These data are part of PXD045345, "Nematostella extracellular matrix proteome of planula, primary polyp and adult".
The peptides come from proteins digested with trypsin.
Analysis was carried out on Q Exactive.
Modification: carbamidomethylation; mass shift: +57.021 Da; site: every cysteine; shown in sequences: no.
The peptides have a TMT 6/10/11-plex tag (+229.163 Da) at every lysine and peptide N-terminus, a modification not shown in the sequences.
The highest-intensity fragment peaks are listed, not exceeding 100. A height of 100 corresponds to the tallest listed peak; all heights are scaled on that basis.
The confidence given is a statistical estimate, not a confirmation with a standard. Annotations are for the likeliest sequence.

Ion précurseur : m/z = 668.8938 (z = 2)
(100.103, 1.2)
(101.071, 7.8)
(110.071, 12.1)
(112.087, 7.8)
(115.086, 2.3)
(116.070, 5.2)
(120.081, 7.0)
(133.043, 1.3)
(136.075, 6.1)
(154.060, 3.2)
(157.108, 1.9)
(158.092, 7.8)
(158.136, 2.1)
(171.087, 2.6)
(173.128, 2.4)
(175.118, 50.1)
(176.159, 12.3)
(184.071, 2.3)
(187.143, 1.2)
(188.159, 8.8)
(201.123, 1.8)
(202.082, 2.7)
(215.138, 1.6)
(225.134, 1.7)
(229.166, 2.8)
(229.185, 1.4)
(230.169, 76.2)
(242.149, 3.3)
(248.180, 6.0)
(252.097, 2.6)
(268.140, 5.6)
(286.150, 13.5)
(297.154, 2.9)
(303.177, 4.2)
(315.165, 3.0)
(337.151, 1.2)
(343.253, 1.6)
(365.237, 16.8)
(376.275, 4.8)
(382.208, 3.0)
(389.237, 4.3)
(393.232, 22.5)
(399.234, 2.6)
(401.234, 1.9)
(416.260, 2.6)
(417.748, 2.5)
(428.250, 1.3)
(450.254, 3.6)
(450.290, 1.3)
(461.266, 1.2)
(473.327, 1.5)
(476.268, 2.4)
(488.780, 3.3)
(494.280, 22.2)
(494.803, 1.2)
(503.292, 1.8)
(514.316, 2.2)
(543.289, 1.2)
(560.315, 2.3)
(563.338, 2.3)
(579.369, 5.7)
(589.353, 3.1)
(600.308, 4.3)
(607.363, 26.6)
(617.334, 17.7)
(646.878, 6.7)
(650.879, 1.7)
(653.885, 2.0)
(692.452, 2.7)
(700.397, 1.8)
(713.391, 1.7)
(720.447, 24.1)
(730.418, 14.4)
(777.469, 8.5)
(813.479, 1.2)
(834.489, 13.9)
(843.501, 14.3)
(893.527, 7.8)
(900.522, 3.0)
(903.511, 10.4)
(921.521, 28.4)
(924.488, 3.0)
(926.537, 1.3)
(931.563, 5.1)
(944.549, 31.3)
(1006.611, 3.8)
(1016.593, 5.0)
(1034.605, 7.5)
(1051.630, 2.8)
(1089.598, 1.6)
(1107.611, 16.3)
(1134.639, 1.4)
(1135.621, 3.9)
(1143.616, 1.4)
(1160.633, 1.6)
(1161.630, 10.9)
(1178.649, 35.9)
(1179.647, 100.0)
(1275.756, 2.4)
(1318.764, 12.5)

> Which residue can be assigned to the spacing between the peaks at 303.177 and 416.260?
The residue mass of leucine or isoleucine (L/I) is 113.084, which matches the gap of 113.083.

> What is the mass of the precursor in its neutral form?
A neutral mass of 1335.773 Da follows from (m/z − 1.00728) × 2.

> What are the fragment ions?
| m/z | ion |
|---|---|
| 175.118 | y1 |
| 303.177 | y2 |
| 416.260 | y3 |
| 503.292 | y4 |
| 560.315 | y5 |
| 617.334 | y6 |
| 730.418 | y7 |
| 843.501 | y8 |
| 944.549 | y9 |
| 393.232 | b1 |
| 494.280 | b2 |
| 607.363 | b3 |
| 720.447 | b4 |
| 777.469 | b5 |
| 834.489 | b6 |
| 921.521 | b7 |
| 1034.605 | b8 |
| 157.108 | y1-H2O |
| 158.092 | y1-NH3 |
| 286.150 | y2-NH3 |
| 399.234 | y3-NH3 |
| 543.289 | y5-NH3 |
| 600.308 | y6-NH3 |
| 713.391 | y7-NH3 |
| 926.537 | y9-H2O |
| 476.268 | b2-H2O |
| 589.353 | b3-H2O |
| 903.511 | b7-H2O |
| 1016.593 | b8-H2O |
| 365.237 | a1 |
| 579.369 | a3 |
| 692.452 | a4 |
| 893.527 | a7 |
| 1006.611 | a8 |
| 173.128 | int SL-CO |
| 184.071 | int GGS-H2O |
| 187.143 | int TL-CO |
| 201.123 | int SL |
| 202.082 | int GGS |
| 215.138 | int TL |
| 242.149 | int LQ |
| 315.165 | int LGGS |
| 101.071 | imm. Q |
| 112.087 | imm. R-NH3 |
| 136.075 | imm. Y |
| 230.169 | whole tag |

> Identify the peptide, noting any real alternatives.
YTLLGGSLQR - 99%

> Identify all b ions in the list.
b1, b2, b3, b4, b5, b6, b7 and b8.

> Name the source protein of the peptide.
F-box domain-containing protein (NEMVEDRAFT_v1g200069, A7RPB7), residues 415 to 424.

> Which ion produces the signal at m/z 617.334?
Peak at m/z 617.334, assigned y6: the last 6 residues (GGSLQR), charge 1+.